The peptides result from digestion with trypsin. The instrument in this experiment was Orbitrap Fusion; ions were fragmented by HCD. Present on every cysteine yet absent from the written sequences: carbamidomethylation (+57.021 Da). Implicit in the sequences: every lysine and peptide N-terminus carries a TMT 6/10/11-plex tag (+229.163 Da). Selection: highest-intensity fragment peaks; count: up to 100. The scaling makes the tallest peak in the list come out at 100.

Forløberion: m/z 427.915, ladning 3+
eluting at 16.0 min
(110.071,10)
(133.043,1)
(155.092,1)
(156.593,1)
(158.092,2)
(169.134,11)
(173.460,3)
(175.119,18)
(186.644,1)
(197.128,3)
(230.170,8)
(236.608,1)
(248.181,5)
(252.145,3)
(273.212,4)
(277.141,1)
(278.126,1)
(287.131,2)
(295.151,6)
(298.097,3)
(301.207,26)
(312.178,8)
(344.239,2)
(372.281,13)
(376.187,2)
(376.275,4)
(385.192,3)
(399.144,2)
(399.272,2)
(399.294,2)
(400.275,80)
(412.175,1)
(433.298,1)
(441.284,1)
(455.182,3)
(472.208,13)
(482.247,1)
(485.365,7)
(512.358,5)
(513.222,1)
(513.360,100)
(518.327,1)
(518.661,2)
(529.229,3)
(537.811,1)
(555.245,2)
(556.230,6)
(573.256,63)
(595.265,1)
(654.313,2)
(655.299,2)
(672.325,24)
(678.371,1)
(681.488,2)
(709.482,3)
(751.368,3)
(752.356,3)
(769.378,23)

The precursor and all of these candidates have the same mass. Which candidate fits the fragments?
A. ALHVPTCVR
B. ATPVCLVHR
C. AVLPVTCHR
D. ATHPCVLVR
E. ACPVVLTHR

Answer: C (AVLPVTCHR). b and y ions with a match: 2 for A, 4 for B, 14 for C, 2 for D and 4 for E.

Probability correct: 99%
Peaks accounted for:
immonium H	110.071
immonium C(cam)	133.043
y2^2	156.593
y1-NH3	158.092
int PV-CO	169.134
y1	175.119
int PV	197.128
cleaved tag	230.170
y3^2	236.608
a1	273.212
y4-H2O^2	278.126
y4^2	287.131
y2-NH3	295.151
int CH	298.097
b1	301.207
y2	312.178
a2	372.281
y6-H2O^2	376.187
y6^2	385.192
int TCH	399.144
b2	400.275
y3-NH3	455.182
y3	472.208
a3	485.365
b3	513.360
y4-H2O	555.245
y4-NH3	556.230
y4	573.256
int PVTCH	595.265
y5-H2O	654.313
y5-NH3	655.299
y5	672.325
a5	681.488
b5	709.482
y6-H2O	751.368
y6-NH3	752.356
y6	769.378